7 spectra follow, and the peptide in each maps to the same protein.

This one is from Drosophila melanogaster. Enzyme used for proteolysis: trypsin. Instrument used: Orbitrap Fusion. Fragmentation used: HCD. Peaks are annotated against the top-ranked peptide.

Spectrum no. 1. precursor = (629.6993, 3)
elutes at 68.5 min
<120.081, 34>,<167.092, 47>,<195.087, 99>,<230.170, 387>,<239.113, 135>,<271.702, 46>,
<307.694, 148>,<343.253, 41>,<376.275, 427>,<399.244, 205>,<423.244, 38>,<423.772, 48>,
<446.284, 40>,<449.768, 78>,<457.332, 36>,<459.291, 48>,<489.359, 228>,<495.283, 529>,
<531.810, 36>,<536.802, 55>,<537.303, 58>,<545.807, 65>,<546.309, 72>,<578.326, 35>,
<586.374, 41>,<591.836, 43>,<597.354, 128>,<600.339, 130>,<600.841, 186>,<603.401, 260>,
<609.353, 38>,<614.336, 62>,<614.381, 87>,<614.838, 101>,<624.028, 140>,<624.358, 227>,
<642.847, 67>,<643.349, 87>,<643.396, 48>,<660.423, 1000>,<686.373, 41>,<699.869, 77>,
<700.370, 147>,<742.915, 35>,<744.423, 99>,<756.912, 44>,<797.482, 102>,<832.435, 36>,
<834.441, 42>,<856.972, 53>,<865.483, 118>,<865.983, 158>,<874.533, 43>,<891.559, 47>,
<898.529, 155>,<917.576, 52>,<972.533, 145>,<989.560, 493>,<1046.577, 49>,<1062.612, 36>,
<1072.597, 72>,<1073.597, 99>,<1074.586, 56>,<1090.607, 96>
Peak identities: y1 at 376.275; y2 at 489.359; y3 at 603.401; y4 at 660.423; y5 at 797.482; y5^2+ at 399.244; y6 at 898.529; y6^2+ at 449.768; b1 at 343.253; b3 at 614.381; b3^2+ at 307.694; b5 at 874.533; b6 at 989.560; b6^2+ at 495.283; b7 at 1090.607; b7^2+ at 545.807; b8^2+ at 614.336; b9^2+ at 642.847; b10^2+ at 699.869; y3-NH3 at 586.374; y4-NH3 at 643.396; b3-NH3 at 597.354; b4-NH3 at 744.423; b6-NH3 at 972.533; b7-H2O at 1072.597; b7-H2O^2+ at 536.802; a7 at 1062.612; parent-NH3^3+ at 624.028; int(HG-CO) at 167.092; int(HG) at 195.087; int(TH) at 239.113; immonium F at 120.081; intact tag at 230.170; b7-H2O^2+ 13C at 537.303; b7^2+ 13C at 546.309; parent-NH3^3+ 13C at 624.358; b9^2+ 13C at 643.349
Hits:
  [TMT6plex]-LRDFLDTHGNLK[TMT6plex]: 99%

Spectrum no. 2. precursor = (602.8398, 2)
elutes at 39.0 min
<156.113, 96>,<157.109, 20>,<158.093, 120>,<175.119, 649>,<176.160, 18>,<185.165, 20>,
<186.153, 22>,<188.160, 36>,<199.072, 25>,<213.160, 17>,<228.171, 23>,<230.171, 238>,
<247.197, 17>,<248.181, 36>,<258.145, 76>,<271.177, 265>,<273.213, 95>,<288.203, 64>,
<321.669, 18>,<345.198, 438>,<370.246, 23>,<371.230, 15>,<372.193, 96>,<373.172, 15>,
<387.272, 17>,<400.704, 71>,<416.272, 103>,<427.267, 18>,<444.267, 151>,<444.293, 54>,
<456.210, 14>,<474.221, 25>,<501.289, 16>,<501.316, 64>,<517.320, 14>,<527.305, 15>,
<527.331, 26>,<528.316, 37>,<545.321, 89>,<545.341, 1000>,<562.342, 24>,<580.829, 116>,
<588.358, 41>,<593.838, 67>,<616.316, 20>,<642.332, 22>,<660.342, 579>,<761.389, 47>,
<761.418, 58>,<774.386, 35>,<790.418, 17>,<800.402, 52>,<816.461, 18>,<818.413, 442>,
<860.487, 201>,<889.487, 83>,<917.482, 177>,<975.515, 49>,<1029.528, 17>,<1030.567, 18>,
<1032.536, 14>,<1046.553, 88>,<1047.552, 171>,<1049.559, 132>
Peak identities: y1 at 175.119; y2 at 288.203; y3 at 387.272; y4 at 444.293; y5 at 545.341; y7 at 761.418; y8 at 860.487; b1 at 345.198; b2 at 444.267; b4 at 660.342; b5 at 761.389; b6 at 818.413; b7 at 917.482; b8 at 1030.567; y1-H2O at 157.109; y1-NH3 at 158.093; y2-NH3 at 271.177; y3-NH3 at 370.246; y4-NH3 at 427.267; y5-H2O at 527.331; y5-NH3 at 528.316; b3-H2O at 527.305; b4-H2O at 642.332; b6-H2O at 800.402; a2 at 416.272; a3 at 517.320; a6 at 790.418; a7 at 889.487; parent-H2O^2+ at 593.838; int(VL-CO) at 185.165; int(VL) at 213.160; int(TGV) at 258.145; int(TGVL) at 371.230; int(DTGV) at 373.172; intact tag at 230.171
Hits:
  [TMT6plex]-DVTDTGVLR: 99%

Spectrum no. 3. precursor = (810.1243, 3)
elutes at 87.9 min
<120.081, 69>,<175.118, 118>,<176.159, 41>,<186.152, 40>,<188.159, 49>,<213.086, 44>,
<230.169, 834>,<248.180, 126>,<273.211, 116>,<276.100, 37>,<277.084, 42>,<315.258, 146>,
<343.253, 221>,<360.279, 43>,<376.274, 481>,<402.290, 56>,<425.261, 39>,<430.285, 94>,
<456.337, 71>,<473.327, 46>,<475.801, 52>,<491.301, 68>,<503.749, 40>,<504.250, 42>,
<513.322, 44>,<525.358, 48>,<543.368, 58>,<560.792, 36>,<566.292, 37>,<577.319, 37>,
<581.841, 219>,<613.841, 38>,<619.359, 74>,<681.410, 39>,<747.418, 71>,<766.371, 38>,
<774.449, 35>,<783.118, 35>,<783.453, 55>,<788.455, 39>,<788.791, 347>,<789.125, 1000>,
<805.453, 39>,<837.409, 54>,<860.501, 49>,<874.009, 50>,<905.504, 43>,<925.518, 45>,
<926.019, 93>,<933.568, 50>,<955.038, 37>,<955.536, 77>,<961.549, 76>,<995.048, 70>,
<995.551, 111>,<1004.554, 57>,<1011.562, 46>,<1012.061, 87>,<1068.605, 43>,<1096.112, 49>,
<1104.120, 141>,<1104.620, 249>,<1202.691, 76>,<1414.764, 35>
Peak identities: y1 at 376.274; y2 at 491.301; y3 at 619.359; y4 at 747.418; y5 at 860.501; y6 at 961.549; y8 at 1202.691; y10 at 1414.764; b1 at 343.253; b2 at 430.285; b3 at 577.319; b9^2+ at 613.841; b14^2+ at 905.504; b3-CH4SO at 513.322; b5-CH4SO at 681.410; a1 at 315.258; a2 at 402.290; parent-CH4SO^3+ at 788.791; intact tag at 230.169
Hits:
  [TMT6plex]-LSM[Oxidation]PALRPDQITLQQDK[TMT6plex]: 99%

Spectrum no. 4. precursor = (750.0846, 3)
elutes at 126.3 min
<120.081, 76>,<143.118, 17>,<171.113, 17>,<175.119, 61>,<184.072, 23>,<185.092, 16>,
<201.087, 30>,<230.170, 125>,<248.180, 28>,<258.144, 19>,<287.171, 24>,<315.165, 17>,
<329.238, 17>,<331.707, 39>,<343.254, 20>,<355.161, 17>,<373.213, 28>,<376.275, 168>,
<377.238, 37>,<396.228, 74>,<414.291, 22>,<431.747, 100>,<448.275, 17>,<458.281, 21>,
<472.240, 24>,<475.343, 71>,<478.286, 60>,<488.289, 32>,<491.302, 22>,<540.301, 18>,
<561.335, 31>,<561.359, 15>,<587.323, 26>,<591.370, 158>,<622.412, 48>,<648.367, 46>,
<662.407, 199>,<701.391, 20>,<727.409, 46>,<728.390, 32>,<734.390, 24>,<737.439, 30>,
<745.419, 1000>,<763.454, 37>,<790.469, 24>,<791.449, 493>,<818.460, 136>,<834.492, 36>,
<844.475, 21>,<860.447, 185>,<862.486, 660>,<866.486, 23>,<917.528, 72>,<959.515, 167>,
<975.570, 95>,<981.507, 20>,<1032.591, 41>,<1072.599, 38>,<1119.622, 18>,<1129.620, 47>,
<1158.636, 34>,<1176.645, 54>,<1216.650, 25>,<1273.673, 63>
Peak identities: y1 at 175.119; y5 at 561.335; y6 at 648.367; y7 at 745.419; y7^2+ at 373.213; y8 at 860.447; y9 at 959.515; y10 at 1072.599; y11 at 1129.620; y12 at 1216.650; y13 at 1273.673; b1 at 377.238; b2 at 478.286; b3 at 591.370; b4 at 662.407; b5 at 791.449; b6 at 862.486; b7 at 975.570; b8 at 1032.591; b9 at 1119.622; b10 at 1176.645; y7-H2O at 727.409; y7-NH3 at 728.390; b6-H2O at 844.475; b10-H2O at 1158.636; a5 at 763.454; a6 at 834.492; int(IG-CO) at 143.118; int(IG) at 171.113; int(PS) at 185.092; int(AE) at 201.087; int(IGS) at 258.144; int(IGSG) at 315.165; int(PSSTV) at 472.240; immonium F at 120.081; intact tag at 230.170
Hits:
  [TMT6plex]-FTLAEAIGSGLVDPSSTVVR: 99%

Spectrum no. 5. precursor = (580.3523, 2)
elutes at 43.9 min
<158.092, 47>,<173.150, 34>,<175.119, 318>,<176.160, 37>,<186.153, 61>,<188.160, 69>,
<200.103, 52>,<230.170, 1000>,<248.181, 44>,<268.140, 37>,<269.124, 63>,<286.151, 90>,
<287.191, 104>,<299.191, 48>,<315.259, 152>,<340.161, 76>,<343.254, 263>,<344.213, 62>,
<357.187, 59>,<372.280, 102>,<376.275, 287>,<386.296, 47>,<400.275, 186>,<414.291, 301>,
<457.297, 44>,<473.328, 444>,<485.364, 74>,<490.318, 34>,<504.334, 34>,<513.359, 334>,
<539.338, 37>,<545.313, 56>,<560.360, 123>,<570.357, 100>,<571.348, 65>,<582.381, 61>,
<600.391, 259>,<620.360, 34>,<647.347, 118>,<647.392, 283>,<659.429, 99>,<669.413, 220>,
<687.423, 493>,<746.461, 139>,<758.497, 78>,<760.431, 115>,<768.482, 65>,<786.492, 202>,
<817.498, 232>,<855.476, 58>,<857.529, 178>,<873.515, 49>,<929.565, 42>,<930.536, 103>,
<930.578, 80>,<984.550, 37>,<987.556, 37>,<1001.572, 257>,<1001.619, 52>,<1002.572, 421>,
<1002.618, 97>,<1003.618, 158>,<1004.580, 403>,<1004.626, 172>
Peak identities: y1 at 175.119; y6 at 647.347; y7 at 760.431; y8 at 873.515; b1 at 287.191; b2 at 400.275; b3 at 513.359; b4 at 600.391; b5 at 687.423; b6 at 786.492; b7 at 857.529; y1-NH3 at 158.092; y2-NH3 at 286.151; y3-NH3 at 357.187; b4-H2O at 582.381; b5-H2O at 669.413; b6-H2O at 768.482; a2 at 372.280; a3 at 485.364; a5 at 659.429; a6 at 758.497; parent-H2O^2+ at 571.348; intact tag at 230.170
Hits:
  [TMT6plex]-GLISSVAQR: 99%

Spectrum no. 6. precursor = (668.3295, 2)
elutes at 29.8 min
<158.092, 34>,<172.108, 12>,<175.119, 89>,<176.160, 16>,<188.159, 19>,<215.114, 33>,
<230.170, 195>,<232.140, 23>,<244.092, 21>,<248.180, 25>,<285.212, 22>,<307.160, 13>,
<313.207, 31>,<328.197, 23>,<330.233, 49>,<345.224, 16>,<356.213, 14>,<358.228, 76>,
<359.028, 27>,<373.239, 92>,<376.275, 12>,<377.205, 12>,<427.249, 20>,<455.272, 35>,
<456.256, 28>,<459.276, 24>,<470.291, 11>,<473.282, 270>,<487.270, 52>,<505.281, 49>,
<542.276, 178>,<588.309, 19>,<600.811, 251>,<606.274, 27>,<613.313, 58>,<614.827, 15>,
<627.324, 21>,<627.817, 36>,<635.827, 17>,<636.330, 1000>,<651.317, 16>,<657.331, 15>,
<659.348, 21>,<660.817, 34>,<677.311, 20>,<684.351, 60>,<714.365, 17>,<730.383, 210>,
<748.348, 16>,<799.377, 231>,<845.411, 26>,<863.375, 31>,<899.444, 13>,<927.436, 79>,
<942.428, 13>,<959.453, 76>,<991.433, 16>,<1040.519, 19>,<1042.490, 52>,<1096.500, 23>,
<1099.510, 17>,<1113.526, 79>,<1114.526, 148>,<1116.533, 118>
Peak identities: y1 at 175.119; y2 at 232.140; y3 at 345.224; y4 at 473.282; y5 at 588.309; y6 at 659.348; y7 at 730.383; y8 at 845.411; y9 at 959.453; b1 at 377.205; b3 at 606.274; b4 at 677.311; b5 at 748.348; b6 at 863.375; b7 at 991.433; y1-NH3 at 158.092; y2-NH3 at 215.114; y3-NH3 at 328.197; y4-H2O at 455.272; y4-NH3 at 456.256; y9-NH3 at 942.428; b2-CH4SO at 427.249; b3-CH4SO at 542.276; b4-CH4SO at 613.313; b5-CH4SO at 684.351; b6-CH4SO at 799.377; b7-CH4SO at 927.436; b8-CH4SO at 1040.519; parent-CH4SO^2+ at 636.330; intact tag at 230.170
Hits:
  [TMT6plex]-M[Oxidation]NDAADQLGR: 99%

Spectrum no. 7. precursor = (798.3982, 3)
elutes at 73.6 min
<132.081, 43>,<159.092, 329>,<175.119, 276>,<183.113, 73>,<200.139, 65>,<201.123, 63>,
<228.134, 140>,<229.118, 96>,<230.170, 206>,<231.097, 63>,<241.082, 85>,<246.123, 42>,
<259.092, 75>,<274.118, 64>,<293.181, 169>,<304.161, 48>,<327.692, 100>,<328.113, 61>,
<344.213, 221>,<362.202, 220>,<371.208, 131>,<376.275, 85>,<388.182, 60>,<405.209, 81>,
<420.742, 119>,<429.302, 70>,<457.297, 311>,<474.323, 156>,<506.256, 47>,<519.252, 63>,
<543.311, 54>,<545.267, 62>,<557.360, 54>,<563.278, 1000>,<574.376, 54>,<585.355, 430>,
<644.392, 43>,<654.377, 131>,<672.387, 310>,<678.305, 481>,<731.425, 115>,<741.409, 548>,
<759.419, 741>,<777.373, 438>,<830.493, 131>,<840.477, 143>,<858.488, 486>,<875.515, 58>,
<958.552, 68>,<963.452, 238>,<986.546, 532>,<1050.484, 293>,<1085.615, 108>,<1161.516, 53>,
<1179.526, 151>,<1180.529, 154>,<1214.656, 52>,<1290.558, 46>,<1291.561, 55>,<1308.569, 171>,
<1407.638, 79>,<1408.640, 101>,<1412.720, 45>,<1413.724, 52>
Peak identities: y1 at 175.119; y2 at 304.161; y3 at 405.209; y4 at 506.256; y5 at 563.278; y6 at 678.305; y7 at 777.373; y8 at 963.452; y9 at 1050.484; y10 at 1179.526; y11 at 1308.569; y12 at 1407.638; b1 at 344.213; b2 at 457.297; b3 at 585.355; b4 at 672.387; b5 at 759.419; b6 at 858.488; b7 at 986.546; b8 at 1085.615; b9 at 1214.656; y3-NH3 at 388.182; y5-H2O at 545.267; y10-H2O at 1161.516; y11-H2O at 1290.558; b4-H2O at 654.377; b5-H2O at 741.409; b6-H2O at 840.477; b11-H2O at 1412.720; a2 at 429.302; a3 at 557.360; a4 at 644.392; a5 at 731.425; a6 at 830.493; a7 at 958.552; int(VQ-CO) at 200.139; int(VE-CO) at 201.123; int(VQ) at 228.134; int(VE) at 229.118; int(TE) at 231.097; int(EE-H2O) at 241.082; int(SW-CO) at 246.123; int(EE) at 259.092; int(SW) at 274.118; immonium W at 159.092; intact tag at 230.170; y10 13C at 1180.529; y11-H2O 13C at 1291.561; y12 13C at 1408.640; b11-H2O 13C at 1413.724
Hits:
  [TMT6plex]-NLQSSVQVEESWVDGTTER: 99%

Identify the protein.
Short stop, isoform H (shot, A1Z9J3).